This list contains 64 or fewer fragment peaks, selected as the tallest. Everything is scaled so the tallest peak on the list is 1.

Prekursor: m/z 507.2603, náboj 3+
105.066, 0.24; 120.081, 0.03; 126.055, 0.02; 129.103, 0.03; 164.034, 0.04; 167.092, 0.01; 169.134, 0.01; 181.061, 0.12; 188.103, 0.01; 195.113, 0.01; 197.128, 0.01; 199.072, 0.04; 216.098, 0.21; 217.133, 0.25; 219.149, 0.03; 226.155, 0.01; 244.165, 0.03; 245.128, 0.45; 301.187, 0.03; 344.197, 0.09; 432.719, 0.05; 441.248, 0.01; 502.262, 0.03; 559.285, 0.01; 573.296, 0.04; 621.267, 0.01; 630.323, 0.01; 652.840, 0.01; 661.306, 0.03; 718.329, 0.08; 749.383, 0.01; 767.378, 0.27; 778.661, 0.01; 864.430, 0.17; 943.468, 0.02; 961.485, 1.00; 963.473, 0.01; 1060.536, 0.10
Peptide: SQPFVPPH[Carbamidomethyl]AGSNPK
Probability correct: 0.70
Alternative assignments: none of these - 0.30
Explained peaks:
120.081	F immonium
129.103	y1-H2O
169.134	internal-VP-CO
188.103	a2
195.113	internal-PP
197.128	internal-VP
199.072	b2-NH3
216.098	b2
217.133	internal-PF-CO
226.155	y2-H2O
244.165	y2
245.128	internal-PF
344.197	internal-PFV
432.719	y8++
441.248	internal-PFVP
502.262	y5
559.285	b5
573.296	y6
652.840	y12++
767.378	y7
864.430	y8
943.468	y9-H2O
961.485	y9

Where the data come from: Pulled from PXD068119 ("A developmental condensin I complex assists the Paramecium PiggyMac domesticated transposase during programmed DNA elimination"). Sample origin: Paramecium tetraurelia. Proteins were proteolysed with trypsin. The spectra were recorded on timsTOF Pro 2.